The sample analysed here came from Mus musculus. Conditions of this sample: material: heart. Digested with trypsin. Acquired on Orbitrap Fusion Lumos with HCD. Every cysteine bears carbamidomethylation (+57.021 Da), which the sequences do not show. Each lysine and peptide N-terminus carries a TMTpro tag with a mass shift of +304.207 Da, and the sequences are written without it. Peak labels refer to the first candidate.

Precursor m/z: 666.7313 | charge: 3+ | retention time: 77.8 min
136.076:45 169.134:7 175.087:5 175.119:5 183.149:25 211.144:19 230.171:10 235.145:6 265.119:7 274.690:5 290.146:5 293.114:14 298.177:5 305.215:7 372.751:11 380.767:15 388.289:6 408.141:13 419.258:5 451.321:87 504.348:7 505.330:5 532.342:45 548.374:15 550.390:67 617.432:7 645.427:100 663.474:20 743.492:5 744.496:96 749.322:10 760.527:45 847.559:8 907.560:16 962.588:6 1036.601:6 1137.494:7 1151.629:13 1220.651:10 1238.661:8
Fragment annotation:
645.427: b4
744.496: b5
451.321: y1
550.390: y2
532.342: b3
136.076: immonium Y
760.527: y4
183.149: internal-PL-28
663.474: y3
211.144: internal-PL
907.560: b6
380.767: y4^2+
293.114: internal-YE
408.141: internal-YED
1151.629: b8
1220.651: b9-18
1238.661: b9
847.559: y5
305.215: tag ion
265.119: internal-YE-28
617.432: a4
504.348: a3
1036.601: b7
962.588: y6
298.177: internal-SPL
419.258: b2
Candidate: GGLIVYEDSPLVK
Match confidence: 0.99
Alternative assignments: -
Modified residues: only the fixed ones | Calculated monoisotopic mass: 1997.1694 Da | Matched intensity: 87% | Cleavages seen: 11 of 12 | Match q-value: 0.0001 | Order not shown by the fragments: G1-G2